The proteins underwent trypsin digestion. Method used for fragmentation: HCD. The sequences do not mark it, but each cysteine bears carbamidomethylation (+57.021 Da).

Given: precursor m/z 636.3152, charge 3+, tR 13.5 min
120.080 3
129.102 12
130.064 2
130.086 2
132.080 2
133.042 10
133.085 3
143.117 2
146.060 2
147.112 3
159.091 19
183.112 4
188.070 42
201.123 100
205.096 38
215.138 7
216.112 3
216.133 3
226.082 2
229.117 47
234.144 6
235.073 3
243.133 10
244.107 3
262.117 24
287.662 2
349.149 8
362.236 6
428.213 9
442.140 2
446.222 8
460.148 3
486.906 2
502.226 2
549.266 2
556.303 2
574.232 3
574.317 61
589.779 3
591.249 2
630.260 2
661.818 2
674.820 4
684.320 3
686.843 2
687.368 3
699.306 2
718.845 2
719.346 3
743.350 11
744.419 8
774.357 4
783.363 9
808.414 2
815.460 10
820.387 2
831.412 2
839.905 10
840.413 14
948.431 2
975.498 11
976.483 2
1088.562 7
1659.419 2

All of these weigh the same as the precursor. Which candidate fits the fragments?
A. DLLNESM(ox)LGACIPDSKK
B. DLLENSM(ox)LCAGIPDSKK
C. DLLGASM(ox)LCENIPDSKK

Answer: B

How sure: 95%
Marked peaks:
- 147.112: y1
- 362.236: y3
- 574.317: y5
- 287.662: y5^2+
- 744.419: y7
- 815.460: y8
- 975.498: y9
- 1088.562: y10
- 661.818: y12^2+
- 718.845: y13^2+
- 783.363: y14^2+
- 839.905: y15^2+
- 229.117: b2
- 129.102: y1-H2O
- 130.086: y1-NH3
- 556.303: y5-H2O
- 686.843: y13-CH4SO^2+
- 774.357: y14-H2O^2+
- 201.123: a2
- 215.138: int. LE-CO
- 216.133: int. SK
- 235.073: int. SM(ox)
- 243.133: int. LE
- 428.213: int. PDSK
- 133.042: C(cam) immonium
- 719.346: y13^2+ iso1
- 840.413: y15^2+ iso1